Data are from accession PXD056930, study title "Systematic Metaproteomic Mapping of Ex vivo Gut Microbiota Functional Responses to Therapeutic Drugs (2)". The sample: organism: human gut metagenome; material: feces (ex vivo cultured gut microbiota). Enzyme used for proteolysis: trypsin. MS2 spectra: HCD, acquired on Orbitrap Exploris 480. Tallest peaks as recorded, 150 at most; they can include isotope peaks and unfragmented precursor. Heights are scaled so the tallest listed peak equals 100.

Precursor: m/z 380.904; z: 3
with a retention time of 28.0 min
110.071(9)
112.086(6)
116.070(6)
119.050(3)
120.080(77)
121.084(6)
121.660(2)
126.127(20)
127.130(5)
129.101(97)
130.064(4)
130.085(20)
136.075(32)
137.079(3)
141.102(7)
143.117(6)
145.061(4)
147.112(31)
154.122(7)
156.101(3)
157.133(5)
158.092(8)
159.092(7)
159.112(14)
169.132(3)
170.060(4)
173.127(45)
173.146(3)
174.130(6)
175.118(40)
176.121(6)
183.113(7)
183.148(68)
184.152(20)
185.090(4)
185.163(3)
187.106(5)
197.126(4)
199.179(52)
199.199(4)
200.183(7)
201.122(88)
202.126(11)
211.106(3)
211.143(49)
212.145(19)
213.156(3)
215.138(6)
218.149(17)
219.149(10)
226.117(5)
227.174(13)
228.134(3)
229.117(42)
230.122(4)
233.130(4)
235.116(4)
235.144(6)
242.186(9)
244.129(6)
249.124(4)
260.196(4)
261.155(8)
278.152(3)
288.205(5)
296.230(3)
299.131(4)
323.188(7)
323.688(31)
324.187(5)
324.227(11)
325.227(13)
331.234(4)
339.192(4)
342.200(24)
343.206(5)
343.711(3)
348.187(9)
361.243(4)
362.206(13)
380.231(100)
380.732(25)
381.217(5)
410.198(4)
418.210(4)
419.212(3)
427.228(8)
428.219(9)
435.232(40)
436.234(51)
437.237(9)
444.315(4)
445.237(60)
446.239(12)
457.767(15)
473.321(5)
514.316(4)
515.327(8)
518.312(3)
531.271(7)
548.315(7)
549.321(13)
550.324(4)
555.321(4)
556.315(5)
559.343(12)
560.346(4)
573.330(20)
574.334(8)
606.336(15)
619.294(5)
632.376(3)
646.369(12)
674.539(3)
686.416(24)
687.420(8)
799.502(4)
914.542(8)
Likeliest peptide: LIDILKPSNK
How sure: almost certain
PTMs: none | Elemental formula: C52H93N13O15 | Calculated monoisotopic mass: 1139.6914 Da | Share of listed intensity explained: 28% | Bond coverage: 9 of 9 | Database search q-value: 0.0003 | Neutral mass: 1139.690 Da
Marked peaks: y(1) at 147.112 | y(2) at 261.155 | y(3) at 348.187 | y(4) at 445.237 | y(5) at 573.330 | y(6) at 686.416 | y(7) at 799.502 | y(8) at 914.542 | y(8)^2 at 457.767 | y(9)^2 at 514.316 | y(9)^3 at 343.206 | b(2) at 227.174 | b(3) at 342.200 | y(1)-H2O at 129.101 | y(1)-NH3 at 130.085 | y(2)-NH3 at 244.129 | y(4)-H2O at 427.228 | y(4)-NH3 at 428.219 | y(5)-H2O at 555.321 | y(5)-NH3 at 556.315 | a(2) at 199.179 | a(2) 13C at 200.183 | y(4) 13C at 446.239 | y(5) 13C at 574.334 | y(6) 13C at 687.420